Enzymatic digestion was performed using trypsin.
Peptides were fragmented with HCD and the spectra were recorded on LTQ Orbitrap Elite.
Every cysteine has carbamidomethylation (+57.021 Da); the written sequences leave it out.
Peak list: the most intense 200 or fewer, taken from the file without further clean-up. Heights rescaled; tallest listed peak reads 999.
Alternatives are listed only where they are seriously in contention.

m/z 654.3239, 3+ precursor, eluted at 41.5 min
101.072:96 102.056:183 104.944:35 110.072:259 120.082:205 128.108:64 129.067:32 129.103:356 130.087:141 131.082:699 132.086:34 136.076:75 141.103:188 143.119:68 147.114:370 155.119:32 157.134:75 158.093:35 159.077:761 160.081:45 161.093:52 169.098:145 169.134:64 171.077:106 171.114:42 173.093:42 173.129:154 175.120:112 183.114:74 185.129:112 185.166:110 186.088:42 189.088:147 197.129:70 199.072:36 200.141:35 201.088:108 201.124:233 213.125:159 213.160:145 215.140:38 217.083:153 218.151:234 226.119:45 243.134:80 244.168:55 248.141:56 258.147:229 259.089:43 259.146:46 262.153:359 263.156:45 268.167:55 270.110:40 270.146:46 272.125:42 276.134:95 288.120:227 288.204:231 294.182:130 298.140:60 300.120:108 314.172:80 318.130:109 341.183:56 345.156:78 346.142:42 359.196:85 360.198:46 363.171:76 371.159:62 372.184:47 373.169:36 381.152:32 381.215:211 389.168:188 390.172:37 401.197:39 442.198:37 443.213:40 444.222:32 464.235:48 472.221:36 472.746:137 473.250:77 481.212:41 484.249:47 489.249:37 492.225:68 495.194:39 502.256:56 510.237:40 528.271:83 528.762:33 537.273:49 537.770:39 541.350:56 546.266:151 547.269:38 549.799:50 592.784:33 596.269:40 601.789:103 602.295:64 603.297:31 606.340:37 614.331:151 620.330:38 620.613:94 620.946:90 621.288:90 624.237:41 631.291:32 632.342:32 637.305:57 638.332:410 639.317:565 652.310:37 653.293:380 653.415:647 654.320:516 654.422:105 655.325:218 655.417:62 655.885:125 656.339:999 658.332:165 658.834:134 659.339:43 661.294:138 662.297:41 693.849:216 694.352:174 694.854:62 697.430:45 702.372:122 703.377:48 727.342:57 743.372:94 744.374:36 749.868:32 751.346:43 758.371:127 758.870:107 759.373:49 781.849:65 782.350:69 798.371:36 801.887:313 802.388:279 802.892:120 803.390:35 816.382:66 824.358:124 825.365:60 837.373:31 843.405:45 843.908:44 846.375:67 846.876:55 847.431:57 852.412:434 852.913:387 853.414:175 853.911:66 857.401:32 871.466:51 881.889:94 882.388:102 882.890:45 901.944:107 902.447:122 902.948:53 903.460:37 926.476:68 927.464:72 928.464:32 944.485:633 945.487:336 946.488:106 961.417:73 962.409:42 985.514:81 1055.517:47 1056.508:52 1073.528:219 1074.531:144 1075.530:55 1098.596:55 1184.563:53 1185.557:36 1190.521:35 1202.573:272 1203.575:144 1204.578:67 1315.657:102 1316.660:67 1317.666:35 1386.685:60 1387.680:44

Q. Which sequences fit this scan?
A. SAVTSEALEEPSQREEAK [high]

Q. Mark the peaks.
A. 159.077 b2, 131.082 a2, 944.485 y8, 654.320 p^3, 852.412 y15^2, 852.913 y15^2 isotope, 147.114 y1, 129.103 y1-18, 945.487 y8 isotope, 801.887 y14^2, 802.388 y14^2 isotope, 1202.573 y10, 218.151 y2, 201.124 y2-17, 258.147 b3, 288.120 int SEA, 1073.528 y9, 693.849 y12^2, 389.168 int TSEA, 102.056 imm(E), 853.414 y15^2 2nd isotope, 694.352 y12^2 isotope, 658.332 y11^2, 217.083 int SE, 614.331 y5-18, 189.088 int TS, 1074.531 y9 isotope, 1203.575 y10 isotope, 130.087 y1-17, 472.746 y8^2, 658.834 y11^2 isotope, 758.371 y13^2, 902.447 y16^2 isotope, 802.892 y14^2 2nd isotope, 185.129 int AL, 318.130 int TSE, 300.120 int TSE-18, 201.088 int EA, 901.944 y16^2, 758.870 y13^2 isotope, 946.488 y8 2nd isotope, 171.077 int TS-18, 601.789 y10^2, 1315.657 y11, 101.072 imm(Q), 743.372 b14^2, 359.196 b4, 314.172 int EAL, 243.134 int LE, 473.250 y8^2 isotope, 157.134 int AL-28, 927.464 y8-17, 143.119 int AV-28, 926.476 y8-18, 1316.660 y11 isotope, 1204.578 y10 2nd isotope, 853.911 y15^2 3rd isotope, 602.295 y10^2 isotope, 694.854 y12^2 2nd isotope, 1386.685 y12, 847.431 y7, 727.342 int PSQREE, 341.183 b4-18, 1075.530 y9 2nd isotope, 902.948 y16^2 2nd isotope, 1184.563 y10-18, 161.093 int TS-28, 1056.508 y9-17, 537.273 y9^2, 759.373 y13^2 2nd isotope, 464.235 y8-17^2, 1055.517 y9-18, 360.198 b4 isotope, 843.405 y15-18^2, 160.081 b2 isotope, 1387.680 y12 isotope, 843.908 y15-18^2 isotope, 659.339 y11^2 2nd isotope, 171.114 int AV, 173.093 int EA-28, 443.213 int EALE, 270.110 int SEA-18, 537.770 y9^2 isotope, 215.140 int LE-28, 390.172 int TSEA isotope, 442.198 int EPSQ, 1185.557 y10-18 isotope, 199.072 int SE-18, 200.141 y2-18, 1317.666 y11 2nd isotope, 803.390 y14^2 3rd isotope, 132.086 a2 isotope, 592.784 y10-18^2, 632.342 y5, 928.464 y8-17 isotope

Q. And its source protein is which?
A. Large ribosomal subunit protein eL27 (RPL27A, A0A1D8PFG4), residues 94 to 111.

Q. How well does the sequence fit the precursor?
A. The theoretical value, m/z 654.3201, yields a relative error of +5.8 ppm.